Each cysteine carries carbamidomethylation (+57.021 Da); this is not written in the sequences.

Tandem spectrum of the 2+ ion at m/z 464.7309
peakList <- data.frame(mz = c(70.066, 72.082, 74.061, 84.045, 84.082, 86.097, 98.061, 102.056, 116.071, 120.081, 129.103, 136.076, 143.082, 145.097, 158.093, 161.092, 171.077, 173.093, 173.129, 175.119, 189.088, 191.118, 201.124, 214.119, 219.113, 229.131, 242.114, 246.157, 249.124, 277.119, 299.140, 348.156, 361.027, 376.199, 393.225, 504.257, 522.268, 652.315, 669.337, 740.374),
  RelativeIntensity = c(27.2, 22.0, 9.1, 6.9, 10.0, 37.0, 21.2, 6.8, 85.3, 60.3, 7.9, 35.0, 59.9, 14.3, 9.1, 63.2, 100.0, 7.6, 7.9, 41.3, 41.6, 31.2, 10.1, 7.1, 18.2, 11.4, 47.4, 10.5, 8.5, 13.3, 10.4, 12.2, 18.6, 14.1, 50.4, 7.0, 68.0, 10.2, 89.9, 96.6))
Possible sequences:
  STAFEFAR, high, 99%
Modifications: none
Theoretical neutral mass: 927.4450 Da
Share of listed intensity explained: 70%
Bonds covered: 6 of 7
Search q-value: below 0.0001
Residues whose order the peaks leave open: S1-T2
Peak labels: 74.06 (imm(T)), 84.05 (imm(E-H2O)), 102.06 (imm(E)), 120.08 (imm(F)), 145.10 (int TA-CO), 158.09 (y1-NH3), 161.09 (a2), 171.08 (b2-H2O), 173.09 (int TA), 175.12 (y1), 189.09 (b2), 191.12 (int AF-CO), 219.11 (int AF), 229.13 (y2-NH3), 242.11 (b3-H2O), 246.16 (y2), 249.12 (int FE-CO), 277.12 (int FE), 348.16 (int AFE), 376.20 (y3-NH3), 393.23 (y3), 504.26 (y4-H2O), 522.27 (y4), 652.32 (y5-NH3), 669.34 (y5), 740.37 (y6)

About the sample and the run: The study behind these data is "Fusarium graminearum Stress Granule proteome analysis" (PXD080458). Material from Fusarium graminearum was analysed. The peptides result from digestion with trypsin. The instrument used was Q Exactive.